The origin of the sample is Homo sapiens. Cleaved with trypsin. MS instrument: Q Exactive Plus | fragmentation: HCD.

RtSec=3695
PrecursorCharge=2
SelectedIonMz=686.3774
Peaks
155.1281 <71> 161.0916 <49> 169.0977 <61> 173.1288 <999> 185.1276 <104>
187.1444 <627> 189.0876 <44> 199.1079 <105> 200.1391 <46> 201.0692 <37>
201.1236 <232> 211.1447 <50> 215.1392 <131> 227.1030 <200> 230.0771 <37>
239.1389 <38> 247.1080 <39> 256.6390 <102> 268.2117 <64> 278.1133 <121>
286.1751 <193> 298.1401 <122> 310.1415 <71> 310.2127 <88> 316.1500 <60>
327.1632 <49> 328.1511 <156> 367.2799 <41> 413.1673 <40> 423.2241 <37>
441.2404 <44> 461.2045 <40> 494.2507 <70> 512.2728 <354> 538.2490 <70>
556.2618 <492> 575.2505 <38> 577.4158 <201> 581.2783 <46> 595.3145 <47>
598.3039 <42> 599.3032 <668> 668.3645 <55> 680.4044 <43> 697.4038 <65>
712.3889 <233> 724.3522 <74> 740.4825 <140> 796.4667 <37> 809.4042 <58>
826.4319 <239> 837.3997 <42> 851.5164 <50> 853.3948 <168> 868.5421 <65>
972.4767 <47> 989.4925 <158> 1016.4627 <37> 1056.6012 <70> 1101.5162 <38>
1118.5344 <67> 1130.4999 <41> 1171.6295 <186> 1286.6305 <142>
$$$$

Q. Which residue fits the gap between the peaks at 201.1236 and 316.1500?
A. The residue matching the gap of 115.0264 is aspartate (D), residue mass 115.0269.

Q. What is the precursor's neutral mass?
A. 1370.740 Da [(m/z − 1.00728) × 2].

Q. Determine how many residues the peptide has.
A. Its length is 12 residues.

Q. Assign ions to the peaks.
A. 155.13 = y1+ +K[+8.0142], 268.21 = y2+ +I, 367.28 = y3+ +V, 577.42 = y5+ +PI, 740.48 = y6+ +Y, 868.54 = y7+ +Q, 1056.60 = y9+ +GM, 1171.63 = y10+ +D, 201.12 = b2+ +SI, 316.15 = b3+ +D, 851.52 = y7-NH3+, 298.14 = b3-H2O+, 173.13 = a2+, 310.21 = int. PIV

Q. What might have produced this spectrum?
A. SIDGMQYPIVIK[+8.0142]
P(correct): 0.99